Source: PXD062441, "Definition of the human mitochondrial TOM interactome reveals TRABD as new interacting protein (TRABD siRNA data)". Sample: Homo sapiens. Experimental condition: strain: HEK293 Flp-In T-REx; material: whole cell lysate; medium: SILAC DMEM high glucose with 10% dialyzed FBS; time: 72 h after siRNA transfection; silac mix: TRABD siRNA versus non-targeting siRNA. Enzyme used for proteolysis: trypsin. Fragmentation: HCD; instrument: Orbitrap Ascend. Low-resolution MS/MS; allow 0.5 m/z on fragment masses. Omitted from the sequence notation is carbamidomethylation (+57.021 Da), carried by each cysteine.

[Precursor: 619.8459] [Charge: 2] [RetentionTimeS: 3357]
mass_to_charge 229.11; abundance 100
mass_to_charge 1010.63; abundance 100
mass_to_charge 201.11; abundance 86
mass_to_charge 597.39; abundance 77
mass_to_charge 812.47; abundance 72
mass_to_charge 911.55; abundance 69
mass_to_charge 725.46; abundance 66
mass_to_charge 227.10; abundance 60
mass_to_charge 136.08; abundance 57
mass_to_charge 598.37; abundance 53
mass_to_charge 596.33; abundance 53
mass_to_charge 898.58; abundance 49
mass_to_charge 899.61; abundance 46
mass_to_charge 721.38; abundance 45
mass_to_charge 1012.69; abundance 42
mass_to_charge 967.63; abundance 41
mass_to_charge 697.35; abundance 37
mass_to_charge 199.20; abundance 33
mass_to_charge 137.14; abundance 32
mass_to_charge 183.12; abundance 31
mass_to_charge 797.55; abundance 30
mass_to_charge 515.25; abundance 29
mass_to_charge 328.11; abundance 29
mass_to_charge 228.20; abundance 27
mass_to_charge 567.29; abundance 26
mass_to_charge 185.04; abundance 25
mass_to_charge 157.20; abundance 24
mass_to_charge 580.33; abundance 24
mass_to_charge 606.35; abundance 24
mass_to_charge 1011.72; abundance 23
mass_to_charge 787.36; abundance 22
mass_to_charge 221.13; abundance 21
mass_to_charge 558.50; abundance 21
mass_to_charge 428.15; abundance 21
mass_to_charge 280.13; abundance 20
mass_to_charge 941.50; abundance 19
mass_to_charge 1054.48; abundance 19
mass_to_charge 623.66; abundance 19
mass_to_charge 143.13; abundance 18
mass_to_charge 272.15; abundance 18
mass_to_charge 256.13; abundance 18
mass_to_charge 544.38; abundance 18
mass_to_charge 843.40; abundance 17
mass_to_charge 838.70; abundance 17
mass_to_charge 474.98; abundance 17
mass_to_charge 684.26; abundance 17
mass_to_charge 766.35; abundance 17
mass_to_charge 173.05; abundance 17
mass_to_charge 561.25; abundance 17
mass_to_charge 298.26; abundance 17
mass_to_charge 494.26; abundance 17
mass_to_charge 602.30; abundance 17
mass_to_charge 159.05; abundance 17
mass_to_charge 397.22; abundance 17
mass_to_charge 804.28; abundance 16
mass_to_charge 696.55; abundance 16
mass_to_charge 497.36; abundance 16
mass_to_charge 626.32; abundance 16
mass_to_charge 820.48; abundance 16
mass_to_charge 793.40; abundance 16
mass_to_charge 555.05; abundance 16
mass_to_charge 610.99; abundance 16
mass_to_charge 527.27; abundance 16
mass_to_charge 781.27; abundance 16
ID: VEVVSPLSSWK[+8.0142]
How sure: 99%
Other contenders: -
Matched intensity: 34%; Bond coverage: 7 of 10; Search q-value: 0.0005; From protein: GPI-anchor transamidase component PIGU (PIGU, Q9H490); Location: 32-42
Peak assignments: 229.11: b(2), 1010.63: y(9), 201.11: a(2), 812.47: y(7), 911.55: y(8), 725.46: y(6), 898.58: b(9), 515.25: y(4), 328.11: b(3), 1011.72: y(9) M+1, 428.15: y(3), 159.05: imm(W), 793.40: b(8)-H2O, 610.99: parent-H2O++